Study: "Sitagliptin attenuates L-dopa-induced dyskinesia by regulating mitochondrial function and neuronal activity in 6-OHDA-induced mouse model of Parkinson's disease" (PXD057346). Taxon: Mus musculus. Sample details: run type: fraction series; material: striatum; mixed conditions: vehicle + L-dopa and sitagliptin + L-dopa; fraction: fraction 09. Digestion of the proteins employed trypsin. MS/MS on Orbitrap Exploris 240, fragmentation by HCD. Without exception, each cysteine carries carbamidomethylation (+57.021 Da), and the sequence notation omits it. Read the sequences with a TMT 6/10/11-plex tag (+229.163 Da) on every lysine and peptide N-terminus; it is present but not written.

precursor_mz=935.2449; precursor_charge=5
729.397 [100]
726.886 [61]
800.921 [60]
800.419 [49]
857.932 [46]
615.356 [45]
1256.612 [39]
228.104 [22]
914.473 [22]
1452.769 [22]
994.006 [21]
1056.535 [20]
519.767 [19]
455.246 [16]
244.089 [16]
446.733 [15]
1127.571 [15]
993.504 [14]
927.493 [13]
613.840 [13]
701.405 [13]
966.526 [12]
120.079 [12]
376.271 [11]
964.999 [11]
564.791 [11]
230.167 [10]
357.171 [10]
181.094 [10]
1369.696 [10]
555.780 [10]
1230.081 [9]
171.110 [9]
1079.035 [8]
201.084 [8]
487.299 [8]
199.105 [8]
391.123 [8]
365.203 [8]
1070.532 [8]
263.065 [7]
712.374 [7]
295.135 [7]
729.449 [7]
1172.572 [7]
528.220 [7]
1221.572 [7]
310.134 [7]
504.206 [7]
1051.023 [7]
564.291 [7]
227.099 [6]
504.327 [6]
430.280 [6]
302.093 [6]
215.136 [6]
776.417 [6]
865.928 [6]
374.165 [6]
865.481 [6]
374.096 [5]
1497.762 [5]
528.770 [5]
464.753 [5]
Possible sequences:
* SLGQNPTEAELQDM[+15.9949]INEVDADGNGTIDFPEFLTMMARK	99%
PTMs: oxidation on M14
Monoisotopic mass: 4671.2548 Da
Precursor mass error: -14.3 ppm
Cleavages seen: 21 of 37
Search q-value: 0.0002
What each peak is: 120.079 imm F, 171.110 internal-LG, 181.094 internal-PT-H2O, 199.105 internal-PT, 201.084 internal-EA, 215.136 internal-TI, 227.099 internal-PE, 230.167 whole tag, 244.089 internal-QD, 263.065 internal-DM[+15.9949], 302.093 internal-DAD, 357.171 internal-LQD, 374.165 internal-FPE, 376.271 y1+, 391.123 internal-QDM[+15.9949], 430.280 b2+, 487.299 b3+, 504.206 internal-LQDM[+15.9949], 528.220 internal-PTEAE, 613.840 y8++, 615.356 b4+, 701.405 a5+, 712.374 b5-NH3+, 726.886 y10++, 729.397 b5+, 800.419 y11++, 800.921 y11++ 13C, 857.932 y12++, 865.481 y5+, 914.473 y13++, 927.493 b7+, 964.999 y14++, 966.526 y6+, 993.504 y15++, 994.006 y15++ 13C, 1056.535 b8+, 1070.532 y17-NH3++, 1079.035 y17++, 1127.571 b9+, 1256.612 b10+, 1369.696 b11+, 1452.769 y10+, 1497.762 b12+